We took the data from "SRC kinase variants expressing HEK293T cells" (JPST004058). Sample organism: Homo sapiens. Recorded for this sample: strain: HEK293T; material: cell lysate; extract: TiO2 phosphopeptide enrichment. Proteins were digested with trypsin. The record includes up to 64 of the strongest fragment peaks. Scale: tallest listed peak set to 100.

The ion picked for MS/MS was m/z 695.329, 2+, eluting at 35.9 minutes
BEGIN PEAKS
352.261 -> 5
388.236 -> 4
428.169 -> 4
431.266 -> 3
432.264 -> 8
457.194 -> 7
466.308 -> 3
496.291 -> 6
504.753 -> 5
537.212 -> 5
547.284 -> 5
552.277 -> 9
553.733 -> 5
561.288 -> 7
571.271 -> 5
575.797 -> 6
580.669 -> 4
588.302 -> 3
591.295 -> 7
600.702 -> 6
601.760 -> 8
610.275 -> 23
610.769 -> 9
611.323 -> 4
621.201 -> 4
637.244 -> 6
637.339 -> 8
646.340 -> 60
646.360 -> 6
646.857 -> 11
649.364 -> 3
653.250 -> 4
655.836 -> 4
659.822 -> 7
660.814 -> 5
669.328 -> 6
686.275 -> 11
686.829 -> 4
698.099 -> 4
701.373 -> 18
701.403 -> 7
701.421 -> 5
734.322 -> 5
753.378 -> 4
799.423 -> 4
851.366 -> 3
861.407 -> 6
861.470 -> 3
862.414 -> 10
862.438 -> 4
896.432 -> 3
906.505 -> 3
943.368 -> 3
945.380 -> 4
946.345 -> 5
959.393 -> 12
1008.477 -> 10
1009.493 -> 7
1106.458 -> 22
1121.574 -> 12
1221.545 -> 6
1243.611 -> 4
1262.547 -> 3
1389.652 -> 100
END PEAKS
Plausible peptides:
#1 AVLFC[+57.0215]LS[+79.9663]EDKK	0.99
Calculated mass: 1388.6411 Da
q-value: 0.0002
Measured neutral mass: 1388.643 Da
Peaks accounted for: 1389.65 = precursor; 646.34 = precursor-H3PO4 2+; 610.28 = y9 2+; 1106.46 = y8; 959.39 = y7; 1121.57 = y9-H3PO4; 686.28 = y5; 1008.48 = y8-H3PO4; 601.76 = y9-NH3 2+; 591.30 = b5; 561.29 = y9-H3PO4 2+; 861.41 = y7-H3PO4; 553.73 = y8 2+; 431.27 = b4; 588.30 = y5-H3PO4